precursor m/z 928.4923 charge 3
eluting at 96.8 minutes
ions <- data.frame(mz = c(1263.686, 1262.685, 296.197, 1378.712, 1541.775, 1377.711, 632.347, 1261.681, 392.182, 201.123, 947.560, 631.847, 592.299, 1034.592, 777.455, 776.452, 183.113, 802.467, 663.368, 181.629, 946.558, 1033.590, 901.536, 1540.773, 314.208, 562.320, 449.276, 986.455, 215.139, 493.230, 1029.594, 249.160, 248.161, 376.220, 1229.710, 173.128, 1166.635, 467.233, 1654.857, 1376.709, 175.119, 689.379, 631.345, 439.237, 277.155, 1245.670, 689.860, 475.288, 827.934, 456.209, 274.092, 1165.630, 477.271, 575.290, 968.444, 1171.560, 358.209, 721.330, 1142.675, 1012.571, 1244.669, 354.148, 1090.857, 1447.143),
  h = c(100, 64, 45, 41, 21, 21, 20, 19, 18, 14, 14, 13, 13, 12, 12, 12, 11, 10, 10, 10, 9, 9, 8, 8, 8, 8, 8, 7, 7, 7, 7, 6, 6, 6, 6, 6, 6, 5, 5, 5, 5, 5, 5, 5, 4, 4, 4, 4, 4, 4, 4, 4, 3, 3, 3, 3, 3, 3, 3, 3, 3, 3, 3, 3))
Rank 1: GSSSGGPGSQLAPTQELSLQVLDLQSVK
Estimated confidence: very likely
PTMs: none | Elemental formula: C118H199N33O44 | Calculated mass: 2782.4349 Da | Error: +7.3 ppm | Matched intensity: 7% | Order taken from the database: G1-A12, P13-L17, D23-K28
Annotated peaks:
689.38  y6
802.47  y7
901.54  y8
1029.59  y9
1142.68  y10
1229.71  y11
986.46  b12
1012.57  y9-17
968.44  b12-18
Probably mixed in: VTLYDPMSGILTSVQTK (2+), giving b2 201.12, y2 248.16, b3 314.21, y3 376.22, y4 475.29, b4 477.27, y5 562.32, b5 592.30, y6 663.37, y7 776.45, y9 946.56, y10 1033.59, y12 1261.68, y13 1376.71

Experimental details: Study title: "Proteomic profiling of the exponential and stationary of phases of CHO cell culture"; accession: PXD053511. Sample source (organism): Cricetulus griseus. Sample conditions: strain: CHO-K1GS (non-antibody producing); material: cell pellet; medium: CD FortiCHO with 4 mM L-glutamine; treatment: cycloheximide before harvest; dose: 100 µg/ml for 5 min; time: 96 h (exponential phase). The digestion used trypsin. MS/MS on Orbitrap Eclipse, fragmentation by HCD.